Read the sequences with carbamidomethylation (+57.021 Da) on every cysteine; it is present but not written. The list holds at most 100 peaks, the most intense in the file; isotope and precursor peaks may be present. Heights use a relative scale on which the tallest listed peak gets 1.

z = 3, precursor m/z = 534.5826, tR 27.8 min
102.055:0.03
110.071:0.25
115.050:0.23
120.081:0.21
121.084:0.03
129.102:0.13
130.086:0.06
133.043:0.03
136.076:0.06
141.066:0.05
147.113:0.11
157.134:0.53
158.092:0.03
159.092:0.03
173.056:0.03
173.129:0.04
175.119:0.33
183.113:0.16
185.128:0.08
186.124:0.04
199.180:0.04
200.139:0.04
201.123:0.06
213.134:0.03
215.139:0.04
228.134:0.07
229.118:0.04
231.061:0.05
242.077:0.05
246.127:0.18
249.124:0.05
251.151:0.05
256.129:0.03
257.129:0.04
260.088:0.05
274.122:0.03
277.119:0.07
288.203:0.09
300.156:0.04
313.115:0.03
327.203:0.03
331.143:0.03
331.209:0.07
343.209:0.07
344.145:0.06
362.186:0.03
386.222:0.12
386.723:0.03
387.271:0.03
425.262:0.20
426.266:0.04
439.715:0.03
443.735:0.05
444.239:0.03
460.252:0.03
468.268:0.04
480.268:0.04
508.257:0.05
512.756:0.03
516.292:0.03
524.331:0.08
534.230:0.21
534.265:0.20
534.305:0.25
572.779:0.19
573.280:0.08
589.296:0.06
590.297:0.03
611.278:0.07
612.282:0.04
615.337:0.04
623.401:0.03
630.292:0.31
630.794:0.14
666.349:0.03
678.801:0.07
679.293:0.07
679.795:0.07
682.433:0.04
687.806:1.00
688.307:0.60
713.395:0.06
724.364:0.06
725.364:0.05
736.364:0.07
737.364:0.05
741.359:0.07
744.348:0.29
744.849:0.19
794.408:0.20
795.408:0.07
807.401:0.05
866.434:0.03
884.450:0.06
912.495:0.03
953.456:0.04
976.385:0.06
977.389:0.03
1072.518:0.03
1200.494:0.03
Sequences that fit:
1. [Carbamyl]-AIDDEEDRFHGVR: very strong, 99%
Molecular formula: C66H100N22O25; Matched intensity: 50%; Backbone bonds with an ion: 11 of 12; Source protein: Caspase recruitment domain-containing protein 8 (CARD8, Q9Y2G2); Location: 346-358; Neutral mass: 1600.726 Da; Residues the ladder does not order: G11-V12
Fragment matches: 687.806 y11 2+; 688.307 y11 2+ 13C; 175.119 y1; 630.292 y10 2+; 744.348 y12 2+; 110.071 immonium H; 115.050 b1; 120.081 immonium F; 572.779 y9 2+; 744.849 y12 2+ 13C; 630.794 y10 2+ 13C; 386.222 y6 2+; 573.280 y9 2+ 13C; 678.801 y11-H2O 2+; 679.293 y11-NH3 2+; 331.209 y3; 228.134 b2; 679.795 y11-NH3 2+ 13C; 344.145 internal IDD; 201.123 internal ID-CO; 508.257 y8 2+; 231.061 internal DD; 443.735 y7 2+; 468.268 y4; 615.337 y5; 229.118 internal ID; 200.139 a2; 158.092 y1-NH3; 102.055 immonium E; 121.084 immonium F 13C; 386.723 y6 2+ 13C; 444.239 y7 2+ 13C

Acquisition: Species sampled: Homo sapiens. Sample conditions: clinical group: histologically normal; time: adult; material: CD4+ T cells; extract: basic reversed-phase peptide fractionation; method: basic reversed-phase fractionation, LTQ Orbitrap Velos; fraction: 08. Protein digestion was performed with trypsin. Fragmented using HCD.